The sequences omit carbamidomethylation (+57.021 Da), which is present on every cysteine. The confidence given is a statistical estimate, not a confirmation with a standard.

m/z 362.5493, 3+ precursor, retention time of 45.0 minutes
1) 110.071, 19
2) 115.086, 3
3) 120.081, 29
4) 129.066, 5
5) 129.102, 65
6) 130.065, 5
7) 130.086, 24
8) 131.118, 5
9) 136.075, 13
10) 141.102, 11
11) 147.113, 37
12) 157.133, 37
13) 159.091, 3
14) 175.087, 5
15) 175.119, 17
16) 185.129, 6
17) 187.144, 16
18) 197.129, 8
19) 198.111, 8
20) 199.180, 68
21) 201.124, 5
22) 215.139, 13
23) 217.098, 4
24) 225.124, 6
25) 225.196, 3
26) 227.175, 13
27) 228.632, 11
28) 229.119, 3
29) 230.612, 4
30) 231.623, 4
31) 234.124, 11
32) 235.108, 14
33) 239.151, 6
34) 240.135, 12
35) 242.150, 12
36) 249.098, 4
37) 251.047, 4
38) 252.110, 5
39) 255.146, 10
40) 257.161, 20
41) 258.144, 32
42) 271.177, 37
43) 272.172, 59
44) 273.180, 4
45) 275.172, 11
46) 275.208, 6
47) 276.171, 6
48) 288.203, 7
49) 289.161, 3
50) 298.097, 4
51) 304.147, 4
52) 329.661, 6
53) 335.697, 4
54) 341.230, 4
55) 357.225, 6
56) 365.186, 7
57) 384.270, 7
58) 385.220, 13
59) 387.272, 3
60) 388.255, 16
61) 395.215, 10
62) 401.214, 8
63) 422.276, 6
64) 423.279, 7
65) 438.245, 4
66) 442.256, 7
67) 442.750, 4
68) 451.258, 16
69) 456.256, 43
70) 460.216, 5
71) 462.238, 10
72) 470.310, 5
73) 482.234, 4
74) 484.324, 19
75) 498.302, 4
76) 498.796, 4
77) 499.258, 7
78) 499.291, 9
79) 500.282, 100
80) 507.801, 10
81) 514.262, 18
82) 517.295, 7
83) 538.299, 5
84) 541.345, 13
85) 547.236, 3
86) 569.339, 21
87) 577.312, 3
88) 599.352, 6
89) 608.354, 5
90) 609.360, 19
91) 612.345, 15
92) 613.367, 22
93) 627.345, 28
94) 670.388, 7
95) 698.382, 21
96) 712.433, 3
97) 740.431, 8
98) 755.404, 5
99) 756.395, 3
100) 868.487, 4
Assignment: AIRDLEIQK (99%)
Molecular formula: C47H84N14O15
Theoretical neutral mass: 1084.6241 Da
Precursor mass error: +1.9 ppm
Bonds covered: 8 of 8
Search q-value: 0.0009
Source protein: Stage 0 sporulation protein A homolog (GQ588_04685, A0A857DHM3)
Location: 70-78
Precursor neutral mass: 1084.626 Da
Order not fixed by the main ion series: none
Fragment annotation:
  129.102 y1-H2O
  130.086 y1-NH3
  147.113 y1
  157.133 a2
  185.129 b2
  228.632 b4++
  257.161 y2-H2O
  258.144 y2-NH3
  275.172 y2
  276.171 b5-H2O++
  341.230 b3
  385.220 int IRD
  388.255 y3
  438.245 b4-H2O
  442.256 y7-H2O++
  442.750 y7-NH3++
  451.258 y7++
  456.256 b4
  498.302 int IRDL
  498.796 y8-H2O++
  499.291 y4-H2O
  507.801 y8++
  514.262 int RDLE
  517.295 y4
  541.345 a5
  569.339 b5
  670.388 a6
  698.382 b6

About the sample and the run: The sample was obtained from Dehalobacter restrictus. Digestion of the proteins employed trypsin. The instrument was Orbitrap Exploris 480, and the fragmentation method was HCD.